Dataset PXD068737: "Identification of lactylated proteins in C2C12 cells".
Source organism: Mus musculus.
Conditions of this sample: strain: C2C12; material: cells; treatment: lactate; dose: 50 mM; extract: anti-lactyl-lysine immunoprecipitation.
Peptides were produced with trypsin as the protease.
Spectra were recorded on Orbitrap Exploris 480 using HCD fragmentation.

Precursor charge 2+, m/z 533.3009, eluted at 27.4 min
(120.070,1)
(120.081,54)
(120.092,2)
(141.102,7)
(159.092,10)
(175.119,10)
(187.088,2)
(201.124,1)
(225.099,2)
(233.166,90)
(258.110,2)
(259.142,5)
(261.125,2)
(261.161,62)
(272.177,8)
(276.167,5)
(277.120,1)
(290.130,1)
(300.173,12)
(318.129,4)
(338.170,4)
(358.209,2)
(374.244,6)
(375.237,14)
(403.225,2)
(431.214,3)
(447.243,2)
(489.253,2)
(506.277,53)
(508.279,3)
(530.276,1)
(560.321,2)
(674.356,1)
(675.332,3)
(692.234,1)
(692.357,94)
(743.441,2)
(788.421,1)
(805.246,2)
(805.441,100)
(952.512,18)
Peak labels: y1 +R 175.119, y2 +T 276.167, y3 +V 375.237, y4 +M 506.277, y5 +W 692.357, y6 +L 805.441, y6(2+) 403.225, y7 +F 952.512, b2 +LF 261.161, b3 +L 374.244, b4 +W 560.321, y2-NH3 259.142, y3-NH3 358.209, y4-NH3 489.253, y5-NH3 675.332, y5-NH3(2+) 338.170, y6-NH3 788.421, a2 233.166, internal-VT 201.124, internal-LW-CO 272.177, internal-WM-CO 290.130, internal-LW 300.173, internal-WM 318.129, internal-LWM 431.214, internal-FLW 447.243, immonium F 120.081, immonium W 159.092
Call: LFLWMVTR
How sure: 99%
Alternative assignments: n/a
PTMs: none
Formula: C52H80N12O10S
Precursor mass error: +2.9 ppm
Share of listed intensity explained: 95%
Bonds covered: 7 of 7
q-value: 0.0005
Protein: Myosin-3 (Myh3, P13541)
Protein's organism: Mus musculus
Observed mass: 1064.587 Da
Order taken from the database: none